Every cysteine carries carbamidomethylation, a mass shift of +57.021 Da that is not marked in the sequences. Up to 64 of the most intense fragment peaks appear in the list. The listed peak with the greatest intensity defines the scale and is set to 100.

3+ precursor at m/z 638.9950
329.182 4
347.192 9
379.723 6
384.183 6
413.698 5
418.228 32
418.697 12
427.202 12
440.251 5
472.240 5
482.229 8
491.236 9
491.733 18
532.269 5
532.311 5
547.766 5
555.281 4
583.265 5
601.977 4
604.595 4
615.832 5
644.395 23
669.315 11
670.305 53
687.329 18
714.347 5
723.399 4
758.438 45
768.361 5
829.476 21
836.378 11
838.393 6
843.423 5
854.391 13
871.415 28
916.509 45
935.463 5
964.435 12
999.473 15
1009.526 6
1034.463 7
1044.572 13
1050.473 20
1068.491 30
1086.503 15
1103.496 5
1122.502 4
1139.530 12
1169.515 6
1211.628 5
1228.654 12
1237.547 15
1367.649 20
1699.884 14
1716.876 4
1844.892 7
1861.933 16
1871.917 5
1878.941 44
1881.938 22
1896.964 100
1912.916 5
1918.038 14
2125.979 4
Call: QSLKDDPSQSANLLAEAK
Posterior probability: 0.99
Calculated monoisotopic mass: 1913.9694 Da
Mass error: -3.3 ppm
Explained intensity: 55%
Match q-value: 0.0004
Observed mass: 1913.963 Da
Order not shown by the fragments: Q1-S2, K4-D6, P7-S8, E16-K18
Fragment annotation:
b3: 329.182
y3: 347.192
y7^2: 379.723
b7-17^2: 384.183
y4: 418.228
b8-18^2: 427.202
b4-17: 440.251
LKDD internal: 472.240
b9-18^2: 491.236
b5-17: 555.281
y6: 644.395
b6-18: 669.315
b6-17: 670.305
b6: 687.329
y7: 758.438
y8: 829.476
a8: 843.423
b8-17: 854.391
b8: 871.415
y9: 916.509
b9: 999.473
y10: 1044.572
b10-18: 1068.491
b10: 1086.503
b11-18: 1139.530
y12-17: 1211.628
y12: 1228.654
b13-17: 1367.649
y16: 1699.884

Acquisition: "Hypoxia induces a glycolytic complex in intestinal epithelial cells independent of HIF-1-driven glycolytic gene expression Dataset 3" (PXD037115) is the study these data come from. The sample analysed here came from Homo sapiens. The study asks how hypoxia promotes glycolysis beyond HIF-1-driven transcription of glycolytic enzymes. Rate-limiting glycolytic enzymes were immunoprecipitated from Caco-2 intestinal epithelial cells kept in normoxia or hypoxia (1% O2), and their interactomes were analysed by mass spectrometry. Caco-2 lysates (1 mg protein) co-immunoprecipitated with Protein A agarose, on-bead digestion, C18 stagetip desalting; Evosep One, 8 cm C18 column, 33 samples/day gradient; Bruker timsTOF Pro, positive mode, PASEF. Digestion: trypsin. These are deconvoluted peaks, so an ion of higher charge, the precursor included, can appear at its 1+ m/z.